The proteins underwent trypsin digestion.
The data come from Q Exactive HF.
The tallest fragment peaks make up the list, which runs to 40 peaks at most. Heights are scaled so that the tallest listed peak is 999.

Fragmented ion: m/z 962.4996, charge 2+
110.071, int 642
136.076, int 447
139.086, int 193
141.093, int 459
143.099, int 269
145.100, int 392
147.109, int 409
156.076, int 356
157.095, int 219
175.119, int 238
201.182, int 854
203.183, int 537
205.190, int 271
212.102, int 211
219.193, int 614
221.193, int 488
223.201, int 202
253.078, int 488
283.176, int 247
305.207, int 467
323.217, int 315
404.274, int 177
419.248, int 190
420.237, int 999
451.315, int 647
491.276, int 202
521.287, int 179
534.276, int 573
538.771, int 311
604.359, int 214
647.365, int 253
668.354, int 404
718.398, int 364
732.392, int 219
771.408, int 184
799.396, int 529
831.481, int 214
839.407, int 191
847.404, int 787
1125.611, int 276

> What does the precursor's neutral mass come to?
Neutral mass: 1922.985 Da; formula: (m/z − 1.00728) × 2.

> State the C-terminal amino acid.
K, that is, lysine.

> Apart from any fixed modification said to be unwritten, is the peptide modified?
Yes: an iTRAQ 8-plex tag on the N-terminus and an iTRAQ 8-plex tag on K11.

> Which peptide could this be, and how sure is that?
[iTRAQ8plex]-DTFMPSDFVEK[iTRAQ8plex]
Est. probability: 99%

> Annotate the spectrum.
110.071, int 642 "?"
136.076, int 447 "?"
139.086, int 193 "?"
141.093, int 459 "?"
143.099, int 269 "?"
145.100, int 392 "?"
147.109, int 409 "?"
156.076, int 356 "?"
157.095, int 219 "?"
175.119, int 238 "?"
201.182, int 854 "?"
203.183, int 537 "?"
205.190, int 271 "?"
212.102, int 211 "?"
219.193, int 614 "?"
221.193, int 488 "?"
223.201, int 202 "?"
253.078, int 488 "?"
283.176, int 247 "?"
305.207, int 467 "?"
323.217, int 315 "?"
404.274, int 177 "?"
419.248, int 190 "?"
420.237, int 999 "b1"
451.315, int 647 "y1"
491.276, int 202 "?"
521.287, int 179 "b2"
534.276, int 573 "?"
538.771, int 311 "?"
604.359, int 214 "?"
647.365, int 253 "?"
668.354, int 404 "b3"
718.398, int 364 "?"
732.392, int 219 "?"
771.408, int 184 "?"
799.396, int 529 "b4"
831.481, int 214 "?"
839.407, int 191 "?"
847.404, int 787 "?"
1125.611, int 276 "y7"